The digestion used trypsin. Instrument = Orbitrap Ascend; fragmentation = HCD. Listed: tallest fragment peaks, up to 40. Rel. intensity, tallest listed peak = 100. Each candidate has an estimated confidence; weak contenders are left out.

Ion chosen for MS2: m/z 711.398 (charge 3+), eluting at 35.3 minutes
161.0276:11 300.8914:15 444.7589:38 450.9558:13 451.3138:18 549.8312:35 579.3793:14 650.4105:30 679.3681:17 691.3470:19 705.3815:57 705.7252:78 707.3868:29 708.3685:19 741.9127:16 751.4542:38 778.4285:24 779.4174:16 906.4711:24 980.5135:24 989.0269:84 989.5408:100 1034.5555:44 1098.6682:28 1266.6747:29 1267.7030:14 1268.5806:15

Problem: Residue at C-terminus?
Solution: Lysine, written K.

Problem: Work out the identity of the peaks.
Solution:
y1 451.3138
y2 579.3793
y3 650.4105
y4 751.4542
y5 2+ 444.7589
y7 1098.6682
y7 2+ 549.8312
b4 707.3868
b5 778.4285
b6 906.4711
b7 1034.5555
parent-NH3 3+ 705.7252

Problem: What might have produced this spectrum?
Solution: [TMTpro]-ESSVAQQPLHTAQK[TMTpro]
Match confidence: confident, 99%